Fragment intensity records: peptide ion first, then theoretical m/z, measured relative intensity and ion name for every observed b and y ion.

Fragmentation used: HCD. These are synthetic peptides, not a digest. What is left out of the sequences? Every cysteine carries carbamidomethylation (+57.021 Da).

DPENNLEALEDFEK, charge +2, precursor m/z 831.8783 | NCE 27
147.113|94 <y1>
213.087|179 <b2>
276.155|106 <y2>
342.130|231 <b3>
423.224|203 <y3>
456.173|184 <b4>
538.251|325 <y4>
570.215|265 <b5>
667.293|323 <y5>
683.299|195 <b6>
774.365|256 <y13++>
780.377|273 <y6>
812.342|142 <b7>
851.415|642 <y7>
883.379|127 <b8>
980.457|999 <y8>
1093.541|370 <y9>
1207.584|307 <y10>
1321.627|538 <y11>
1450.670|140 <y12>

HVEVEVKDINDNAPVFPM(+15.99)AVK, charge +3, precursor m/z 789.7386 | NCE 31
147.113|260 <y1>
233.126|60 <b4++>
237.135|999 <b2>
246.181|76 <y2>
317.218|104 <y3>
366.177|178 <b3>
452.752|268 <y8++>
465.246|200 <b4>
468.743|254 <b8++>
525.285|128 <b9++>
561.307|649 <y5>
582.306|131 <b10++>
594.288|392 <b5>
639.820|279 <b11++>
693.357|523 <b6>
696.841|88 <b12++>
708.375|275 <y6>
716.369|54 <y13++>
732.360|163 <b13++>
780.886|130 <b14++>
807.443|108 <y7>
821.452|93 <b7>
830.420|126 <b15++>
903.955|82 <b16++>
904.496|988 <y8>
936.479|122 <b8>
975.533|205 <y9>
1066.041|158 <y19++>
1089.576|78 <y10>
1318.646|87 <y12>
1463.713|70 <b13>

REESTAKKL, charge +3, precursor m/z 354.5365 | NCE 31
132.102|159 <y1>
260.197|554 <y2>
286.151|999 <b2>
388.292|193 <y3>
415.194|896 <b3>
459.329|171 <y4>
502.226|350 <b4>
603.273|115 <b5>
674.310|152 <b6>
802.405|170 <b7>

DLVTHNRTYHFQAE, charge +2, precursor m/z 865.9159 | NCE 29
148.060|56 <y1>
219.098|33 <y2>
229.118|257 <b2>
328.187|110 <b3>
347.156|127 <y3>
429.234|47 <b4>
469.246|11 <b8++>
494.225|106 <y4>
550.778|82 <b9++>
566.293|59 <b5>
619.307|793 <b10++>
631.283|174 <y5>
651.802|123 <y10++>
680.336|45 <b6>
692.841|434 <b11++>
702.326|205 <y11++>
751.860|115 <y12++>
756.871|999 <b12++>
792.389|505 <b13++>
794.347|40 <y6>
808.402|148 <y13++>
836.437|66 <b7>
895.394|26 <y7>
937.485|66 <b8>
1051.496|52 <y8>
1100.548|242 <b9>
1165.538|134 <y9>
1237.607|232 <b10>
1302.597|87 <y10>
1384.676|62 <b11>
1403.645|63 <y11>

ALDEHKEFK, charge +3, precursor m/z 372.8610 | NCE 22
147.113|46 <y1>
185.128|93 <b2>
276.163|13 <y4++>
294.181|87 <y2>
300.155|12 <b3>
344.692|71 <y5++>
409.214|67 <y6++>
423.224|16 <y3>
466.727|999 <y7++>
523.269|351 <y8++>
551.319|25 <y4>
688.378|38 <y5>
817.420|11 <y6>
932.447|13 <y7>

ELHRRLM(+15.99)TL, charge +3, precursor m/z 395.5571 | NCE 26
132.102|919 <y1>
233.150|215 <y2>
325.189|139 <y5++>
403.239|245 <y6++>
403.243|245 <b6++>
471.769|954 <y7++>
476.761|555 <b7++>
527.285|999 <b8++>
528.311|390 <y8++>
536.294|418 <b4>

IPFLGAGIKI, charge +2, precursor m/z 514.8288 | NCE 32
132.102|48 <y1>
211.144|140 <b2>
260.197|305 <y2>
358.213|197 <b3>
373.281|12 <y3>
430.302|51 <y4>
449.281|25 <b9++>
458.287|999 <y9++>
471.297|32 <b4>
501.340|44 <y5>
558.361|336 <y6>
599.355|11 <b6>
656.377|270 <b7>
671.445|448 <y7>
769.461|58 <b8>
818.513|461 <y8>
897.556|15 <b9>
915.566|420 <y9>

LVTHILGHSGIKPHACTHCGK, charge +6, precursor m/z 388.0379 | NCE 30
147.113|378 <y1>
204.134|221 <y2>
356.488|117 <y9+++>
364.165|585 <y3>
417.173|217 <y7++>
455.889|151 <y12+++>
484.899|999 <y13+++>
501.224|176 <y4>
534.229|353 <y9++>
549.593|452 <y15+++>
587.287|387 <y16+++>
598.277|248 <y10++>
602.271|159 <y5>
624.982|279 <y17+++>
683.329|183 <y12++>
726.845|344 <y13++>
762.302|129 <y6>
833.339|251 <y7>

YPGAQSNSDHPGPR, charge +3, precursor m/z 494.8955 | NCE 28
175.119|51 <y1>
213.627|93 <y4++>
261.123|128 <b2>
282.156|95 <y5++>
318.145|20 <b3>
329.193|45 <y3>
389.182|30 <b4>
426.246|488 <y4>
440.207|32 <y8++>
483.723|174 <y9++>
529.220|100 <b10++>
547.752|164 <y10++>
563.305|88 <y5>
583.271|159 <y11++>
604.273|55 <b6>
611.782|999 <y12++>
660.308|565 <y13++>
678.332|32 <y6>
765.364|36 <y7>
879.407|24 <y8>
920.374|123 <b9>
966.439|35 <y9>

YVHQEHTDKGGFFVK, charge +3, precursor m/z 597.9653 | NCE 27
147.113|207 <y1>
246.181|35 <y2>
263.139|142 <b2>
391.732|32 <y7++>
400.198|183 <b3>
448.206|30 <b7++>
449.245|50 <y8++>
499.769|39 <y9++>
568.298|45 <y10++>
569.767|43 <b9++>
632.820|37 <y11++>
654.361|140 <y6>
696.849|265 <y12++>
765.378|999 <y13++>
773.857|196 <b13++>
814.913|42 <y14++>
823.392|171 <b14++>
897.483|46 <y8>

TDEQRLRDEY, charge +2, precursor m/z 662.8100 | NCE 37
182.081|235 <y1>
217.082|597 <b2>
346.124|83 <b3>
426.222|35 <y6++>
450.238|269 <b7++>
474.183|27 <b4>
490.251|621 <y7++>
507.752|832 <b8++>
554.773|999 <y8++>
572.273|174 <b9++>
582.252|195 <y4>
612.286|83 <y9++>
630.284|131 <b5>
695.336|370 <y5>
743.368|61 <b6>

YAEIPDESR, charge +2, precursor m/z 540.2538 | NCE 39
175.119|129 <y1>
235.108|771 <b2>
262.151|329 <y2>
302.140|91 <y5++>
358.682|3 <y6++>
364.150|305 <b3>
391.194|408 <y3>
477.234|3 <b4>
506.221|85 <y4>
603.273|999 <y5>
716.357|195 <y6>
845.400|226 <y7>
916.437|122 <y8>

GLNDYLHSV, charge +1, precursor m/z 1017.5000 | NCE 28
342.177|999 <y3>
400.183|92 <b4>
455.261|223 <y4>
563.246|178 <b5>
618.325|93 <y5>
676.330|156 <b6>
813.389|763 <b7>
900.421|496 <b8>

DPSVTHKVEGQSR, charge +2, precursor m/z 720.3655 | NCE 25
447.231|28 <y4>
500.235|8 <b5>
521.275|12 <y9++>
576.274|14 <y5>
614.326|55 <y11++>
662.852|999 <y12++>
675.342|30 <y6>
803.437|14 <y7>
940.496|13 <y8>
993.500|9 <b9>
1041.544|52 <y9>